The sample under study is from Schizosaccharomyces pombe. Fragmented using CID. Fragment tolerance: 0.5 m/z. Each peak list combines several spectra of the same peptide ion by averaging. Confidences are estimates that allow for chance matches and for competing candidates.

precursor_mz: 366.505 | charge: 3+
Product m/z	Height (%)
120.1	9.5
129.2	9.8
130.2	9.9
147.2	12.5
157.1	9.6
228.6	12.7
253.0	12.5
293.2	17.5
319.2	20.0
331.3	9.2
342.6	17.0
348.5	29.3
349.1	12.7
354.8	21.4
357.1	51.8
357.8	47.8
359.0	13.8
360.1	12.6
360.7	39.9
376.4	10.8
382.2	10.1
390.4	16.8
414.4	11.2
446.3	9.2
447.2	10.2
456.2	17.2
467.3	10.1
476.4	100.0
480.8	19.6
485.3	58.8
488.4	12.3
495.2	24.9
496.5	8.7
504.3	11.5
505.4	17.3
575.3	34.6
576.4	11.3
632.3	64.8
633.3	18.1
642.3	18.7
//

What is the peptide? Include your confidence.
HDEIFHGDK
ID confidence: firm

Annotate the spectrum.
ion	m/z
b8(2+)	476.4
precursor-H2O(3+)	360.7
b4	495.2
y3	319.2
y8(2+)	480.8
b5	642.3
y4	456.2
b6(2+)	390.4
y4(2+)	228.6
b2	253.0
y1	147.2
b3	382.2
imm F	120.1

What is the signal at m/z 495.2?
The peak at m/z 495.2 is assigned to b4, which represents the first 4 residues (HDEI), charge 1+.